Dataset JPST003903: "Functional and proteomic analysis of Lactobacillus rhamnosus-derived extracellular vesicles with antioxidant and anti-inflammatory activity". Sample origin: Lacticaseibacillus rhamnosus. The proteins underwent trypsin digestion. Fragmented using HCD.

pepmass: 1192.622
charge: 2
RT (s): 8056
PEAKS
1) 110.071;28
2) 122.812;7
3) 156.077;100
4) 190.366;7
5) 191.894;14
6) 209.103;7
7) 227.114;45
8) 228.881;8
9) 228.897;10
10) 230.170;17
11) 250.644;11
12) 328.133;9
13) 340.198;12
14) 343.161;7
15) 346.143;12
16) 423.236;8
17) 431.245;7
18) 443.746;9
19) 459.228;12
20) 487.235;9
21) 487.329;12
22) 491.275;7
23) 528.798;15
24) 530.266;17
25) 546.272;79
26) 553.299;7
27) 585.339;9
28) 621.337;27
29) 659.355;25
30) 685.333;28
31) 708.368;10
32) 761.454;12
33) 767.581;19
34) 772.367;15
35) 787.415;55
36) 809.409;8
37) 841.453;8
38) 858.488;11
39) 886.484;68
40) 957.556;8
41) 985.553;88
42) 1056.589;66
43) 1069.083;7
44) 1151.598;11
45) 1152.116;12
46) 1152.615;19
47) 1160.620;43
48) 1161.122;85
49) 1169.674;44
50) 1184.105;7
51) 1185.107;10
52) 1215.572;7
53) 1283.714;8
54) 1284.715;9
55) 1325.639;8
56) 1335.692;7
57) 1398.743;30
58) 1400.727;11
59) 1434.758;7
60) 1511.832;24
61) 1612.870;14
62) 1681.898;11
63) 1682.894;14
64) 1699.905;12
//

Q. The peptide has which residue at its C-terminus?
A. It is histidine (H).

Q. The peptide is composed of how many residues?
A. The peptide has 20 residues.

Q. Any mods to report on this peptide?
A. Yes, namely a TMT 6/10/11-plex tag on the N-terminus and oxidation on M17.

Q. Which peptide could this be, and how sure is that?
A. [+229.1629]-SNDIQVVAINDLTSPTM[+15.9949]LAH
ID confidence: 0.99

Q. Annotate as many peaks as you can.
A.
110.071,imm(H)
156.077,y1
209.103,y2-18
227.114,y2
230.170,intact tag
328.133,int PTM[+15.9949]-18
340.198,y3
343.161,int NDI
346.143,int PTM[+15.9949]
423.236,y4-64
431.245,b2
459.228,int PTM[+15.9949]L
487.235,y4
530.266,int PTM[+15.9949]LA
546.272,b3
621.337,y6-64
659.355,b4
685.333,y6
708.368,y7-64
772.367,y7
787.415,b5
858.488,a6
886.484,b6
957.556,a7
985.553,b7
1056.589,b8
1160.620,prec-64^2
1161.122,prec-64^2 isotope
1169.674,b9
1184.105,prec-17^2
1215.572,y11
1283.714,b10
1284.715,b10 isotope
1335.692,y13-64
1398.743,b11
1434.758,y14-64
1511.832,b12
1612.870,b13
1681.898,b14-18
1682.894,b14-17
1699.905,b14

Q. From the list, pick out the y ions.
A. y1, y2, y3, y4, y6, y7 and y11.

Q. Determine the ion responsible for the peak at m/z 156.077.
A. The m/z 156.077 peak is y1, meaning the last residue (H), charge 1+.

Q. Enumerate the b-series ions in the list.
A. b2, b3, b4, b5, b6, b7, b8, b9, b10, b11, b12, b13 and b14.

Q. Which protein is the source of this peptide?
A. Glyceraldehyde-3-phosphate dehydrogenase (gap, A0A0E3CRJ7), residues 28 to 47.